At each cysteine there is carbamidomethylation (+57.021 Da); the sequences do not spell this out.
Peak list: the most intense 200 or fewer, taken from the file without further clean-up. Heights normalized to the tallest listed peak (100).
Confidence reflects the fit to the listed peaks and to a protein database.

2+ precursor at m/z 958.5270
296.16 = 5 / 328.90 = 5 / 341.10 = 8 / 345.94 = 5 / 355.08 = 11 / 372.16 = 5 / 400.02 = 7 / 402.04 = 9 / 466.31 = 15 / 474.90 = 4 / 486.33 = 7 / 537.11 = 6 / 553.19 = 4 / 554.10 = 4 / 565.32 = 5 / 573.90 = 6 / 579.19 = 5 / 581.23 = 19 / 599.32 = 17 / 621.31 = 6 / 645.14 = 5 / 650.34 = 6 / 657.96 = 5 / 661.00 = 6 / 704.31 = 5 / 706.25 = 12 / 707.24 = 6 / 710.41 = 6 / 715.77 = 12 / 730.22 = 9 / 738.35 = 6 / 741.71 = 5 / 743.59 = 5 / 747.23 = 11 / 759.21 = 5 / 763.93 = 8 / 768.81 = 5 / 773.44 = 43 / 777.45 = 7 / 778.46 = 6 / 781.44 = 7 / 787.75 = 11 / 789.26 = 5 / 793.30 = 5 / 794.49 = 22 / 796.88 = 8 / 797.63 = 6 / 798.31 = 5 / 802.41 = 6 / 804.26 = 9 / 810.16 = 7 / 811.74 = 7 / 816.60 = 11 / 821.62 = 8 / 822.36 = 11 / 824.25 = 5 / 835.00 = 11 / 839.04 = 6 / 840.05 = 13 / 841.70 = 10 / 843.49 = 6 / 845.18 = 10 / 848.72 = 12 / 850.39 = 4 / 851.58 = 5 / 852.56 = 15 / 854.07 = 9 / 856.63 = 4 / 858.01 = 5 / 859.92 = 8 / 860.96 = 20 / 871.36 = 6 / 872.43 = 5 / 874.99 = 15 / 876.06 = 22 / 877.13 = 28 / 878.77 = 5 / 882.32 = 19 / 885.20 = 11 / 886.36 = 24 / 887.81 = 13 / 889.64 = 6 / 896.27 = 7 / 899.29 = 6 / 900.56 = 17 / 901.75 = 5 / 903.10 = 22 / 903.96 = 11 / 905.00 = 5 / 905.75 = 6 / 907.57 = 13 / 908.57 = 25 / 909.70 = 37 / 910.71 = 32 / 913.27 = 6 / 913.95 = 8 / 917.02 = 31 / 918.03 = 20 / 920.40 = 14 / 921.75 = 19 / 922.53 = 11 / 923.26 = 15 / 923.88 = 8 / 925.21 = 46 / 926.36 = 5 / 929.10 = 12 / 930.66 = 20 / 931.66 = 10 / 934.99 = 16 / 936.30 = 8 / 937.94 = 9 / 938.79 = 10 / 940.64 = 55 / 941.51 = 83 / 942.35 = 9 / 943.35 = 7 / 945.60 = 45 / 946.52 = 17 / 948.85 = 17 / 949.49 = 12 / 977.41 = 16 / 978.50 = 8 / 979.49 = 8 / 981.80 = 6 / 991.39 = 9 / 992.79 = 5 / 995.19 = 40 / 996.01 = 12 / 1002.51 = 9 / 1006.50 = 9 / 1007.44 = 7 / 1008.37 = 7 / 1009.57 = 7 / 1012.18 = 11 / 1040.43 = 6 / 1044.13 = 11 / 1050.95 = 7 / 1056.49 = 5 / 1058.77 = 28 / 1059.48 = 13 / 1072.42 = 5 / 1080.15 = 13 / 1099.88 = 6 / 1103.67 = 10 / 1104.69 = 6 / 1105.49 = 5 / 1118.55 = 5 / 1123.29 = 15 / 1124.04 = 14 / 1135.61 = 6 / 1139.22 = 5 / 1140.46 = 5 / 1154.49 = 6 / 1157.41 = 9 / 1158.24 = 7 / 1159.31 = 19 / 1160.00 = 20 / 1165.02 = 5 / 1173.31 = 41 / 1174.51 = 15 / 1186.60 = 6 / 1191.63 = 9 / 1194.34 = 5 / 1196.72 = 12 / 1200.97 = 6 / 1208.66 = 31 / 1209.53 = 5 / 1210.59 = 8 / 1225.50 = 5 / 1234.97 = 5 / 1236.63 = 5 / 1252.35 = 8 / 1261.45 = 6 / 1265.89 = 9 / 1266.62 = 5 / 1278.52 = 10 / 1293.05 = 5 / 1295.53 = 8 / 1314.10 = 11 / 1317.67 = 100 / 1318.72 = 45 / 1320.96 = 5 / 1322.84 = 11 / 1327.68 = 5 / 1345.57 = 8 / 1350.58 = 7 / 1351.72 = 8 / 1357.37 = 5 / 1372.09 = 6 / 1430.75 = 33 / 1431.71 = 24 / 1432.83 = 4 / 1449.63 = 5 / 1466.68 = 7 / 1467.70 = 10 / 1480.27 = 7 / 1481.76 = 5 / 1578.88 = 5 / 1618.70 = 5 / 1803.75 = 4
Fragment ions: y3 +QYR (466.31), y4 +V (565.32), y6 +ND (794.49), y7 +I (907.57), y8 +V (1006.50), y11 +PTL (1317.67), y12 +L (1430.75), b5 (486.33), b6 +L (599.32), b12 (1236.63), b13 +D (1351.72), b15 +VQ (1578.88), y6-NH3 (777.45), b4-H2O (355.08), b6-H2O (581.23), precursor-H2O++ (949.49), y8 M+1 (1007.44), y11 M+1 (1318.72), y12 M+1 (1431.71)
ID: GDVTILPTLVINDVQYR [90%]
Mods: none
Mass error: -1.1 ppm
Intensity explained: 15%
Bonds covered: 9 of 16
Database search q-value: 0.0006
Neutral mass: 1915.039 Da

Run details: Digest: trypsin. The spectra were recorded with CID fragmentation. Low-resolution MS/MS; allow 0.5 m/z on fragment masses.